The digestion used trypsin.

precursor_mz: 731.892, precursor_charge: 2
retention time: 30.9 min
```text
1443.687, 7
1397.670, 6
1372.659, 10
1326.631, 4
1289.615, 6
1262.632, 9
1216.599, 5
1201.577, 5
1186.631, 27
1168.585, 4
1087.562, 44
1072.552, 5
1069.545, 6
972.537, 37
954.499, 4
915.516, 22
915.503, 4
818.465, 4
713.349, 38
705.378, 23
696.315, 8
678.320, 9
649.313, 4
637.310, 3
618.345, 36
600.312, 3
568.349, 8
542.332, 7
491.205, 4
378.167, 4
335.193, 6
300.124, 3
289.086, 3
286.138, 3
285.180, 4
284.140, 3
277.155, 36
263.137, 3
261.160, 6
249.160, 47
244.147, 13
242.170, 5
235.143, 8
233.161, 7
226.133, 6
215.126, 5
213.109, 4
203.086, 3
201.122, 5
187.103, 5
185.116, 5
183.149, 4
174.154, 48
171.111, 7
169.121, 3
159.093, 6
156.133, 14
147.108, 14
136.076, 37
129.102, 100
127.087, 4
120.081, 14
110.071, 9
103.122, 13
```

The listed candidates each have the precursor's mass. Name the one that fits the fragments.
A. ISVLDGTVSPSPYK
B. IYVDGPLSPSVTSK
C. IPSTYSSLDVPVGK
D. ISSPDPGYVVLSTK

(B)

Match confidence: 0.99
Fragment matches: 335.193 -> y3, 618.345 -> y6, 705.378 -> y7, 818.465 -> y8, 915.516 -> y9, 972.537 -> y10, 1087.562 -> y11, 1186.631 -> y12, 277.155 -> b2, 129.102 -> y1-H2O, 1069.545 -> y11-H2O, 249.160 -> a2, 201.122 -> internal-LS, 235.143 -> internal-YV-CO, 263.137 -> internal-YV, 378.167 -> internal-YVD, 136.076 -> imm(Y)